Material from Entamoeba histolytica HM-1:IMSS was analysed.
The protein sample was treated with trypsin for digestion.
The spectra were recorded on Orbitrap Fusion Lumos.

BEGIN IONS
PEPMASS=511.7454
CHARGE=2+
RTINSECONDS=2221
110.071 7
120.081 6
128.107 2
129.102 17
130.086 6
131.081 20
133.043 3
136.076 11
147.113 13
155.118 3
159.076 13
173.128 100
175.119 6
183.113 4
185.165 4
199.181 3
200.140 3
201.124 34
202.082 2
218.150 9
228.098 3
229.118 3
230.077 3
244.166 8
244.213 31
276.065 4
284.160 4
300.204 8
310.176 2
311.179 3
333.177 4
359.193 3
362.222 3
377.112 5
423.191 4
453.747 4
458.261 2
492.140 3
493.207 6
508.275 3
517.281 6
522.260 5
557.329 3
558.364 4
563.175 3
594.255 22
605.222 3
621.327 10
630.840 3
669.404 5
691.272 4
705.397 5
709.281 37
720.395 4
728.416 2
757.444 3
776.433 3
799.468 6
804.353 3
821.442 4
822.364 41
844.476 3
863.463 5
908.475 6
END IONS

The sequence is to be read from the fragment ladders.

The neutral mass calculated from the precursor m/z 511.7454 and charge 2+ is 1021.476 Da.

Reading the y ions from the C-terminus, with water plus a proton (19.018) as the start:
y1 147.113: +128.095 = K
y2 218.150: +71.037 = A
y3 333.177: +115.027 = D
y4 493.207: +160.030 = C(+57.02)
y5 594.255: +101.048 = T
y6 709.281: +115.026 = D
y7 822.364: +113.083 = L/I
Remaining mass between the last y ion and MH+: 200.12 = perhaps L/I + S, or T + V (order unknown)

These steps get as far as <200.12>LDTC(+57.02)DAK, leaving the gaps open. Read L as L or I.

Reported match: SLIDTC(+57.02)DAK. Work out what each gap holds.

The gap of 200.12 is SL, calculated 200.116.
Total: 1021.475 Da calculated, 1021.476 Da from the precursor.

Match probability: 99%
Fragment matches: y1 (147.11); y2 (218.15); y3 (333.18); y4 (493.21); y5 (594.26); y6 (709.28); y7 (822.36); b2 (201.12); y1-H2O (129.10); y1-NH3 (130.09); y2-H2O (200.14); y6-H2O (691.27); y7-H2O (804.35); b2-H2O (183.11); a2 (173.13); internal-ID (229.12); internal-C(+57.02)D (276.07); internal-DTC(+57.02) (377.11); internal-DTC(+57.02)D (492.14); immonium C(cam) (133.04)